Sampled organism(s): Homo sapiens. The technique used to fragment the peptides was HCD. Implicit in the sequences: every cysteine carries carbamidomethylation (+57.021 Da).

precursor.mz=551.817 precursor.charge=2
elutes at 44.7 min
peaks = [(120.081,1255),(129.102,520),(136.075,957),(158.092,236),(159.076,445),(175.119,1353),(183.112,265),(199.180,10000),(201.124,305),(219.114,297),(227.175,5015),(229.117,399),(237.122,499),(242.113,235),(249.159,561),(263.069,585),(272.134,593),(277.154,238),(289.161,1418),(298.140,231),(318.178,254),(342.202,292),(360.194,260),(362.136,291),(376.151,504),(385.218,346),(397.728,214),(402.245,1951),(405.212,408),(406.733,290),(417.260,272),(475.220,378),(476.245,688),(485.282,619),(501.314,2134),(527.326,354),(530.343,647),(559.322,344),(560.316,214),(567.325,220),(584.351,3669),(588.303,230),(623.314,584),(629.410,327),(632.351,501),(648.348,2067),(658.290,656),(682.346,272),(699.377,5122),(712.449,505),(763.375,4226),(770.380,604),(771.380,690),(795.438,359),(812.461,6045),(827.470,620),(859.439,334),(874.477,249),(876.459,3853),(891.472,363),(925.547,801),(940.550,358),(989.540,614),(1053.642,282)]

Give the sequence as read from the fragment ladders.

The precursor at m/z 551.817 with charge 2+ has a neutral mass of 1101.619 Da.

Here is the y series, read from the C-terminus and starting from water plus a proton (19.018):
y1 175.119: +156.101 = R
y2 289.161: +114.042 = N
y3 402.245: +113.084 = L/I
y4 501.314: +99.069 = V
y5 648.348: +147.034 = M(+15.99)
y6 763.375: +115.027 = D
y7 876.459: +113.084 = L/I
y8 989.540: +113.081 = L/I
Interval from the last y ion to the full peptide (MH+): 113.09 = L/I

The spectrum matches ILIDM(ox)VLNR, whose calculated mass is 1101.622 Da. The masses do not tell L from I, so that choice is not read from the ladders.

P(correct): 99%
What each peak is:
175.119,y1
289.161,y2
402.245,y3
501.314,y4
648.348,y5
763.375,y6
876.459,y7
989.540,y8
227.175,b2
158.092,y1-17
272.134,y2-17
385.218,y3-17
584.351,y5-64
699.377,y6-64
812.461,y7-64
859.439,y7-17
925.547,y8-64
199.180,a2
201.124,ID-28 internal
229.117,ID internal
263.069,DM(ox) internal
342.202,LID internal
360.194,M(ox)VL internal
362.136,DM(ox)V internal
376.151,IDM(ox) internal
475.220,IDM(ox)V internal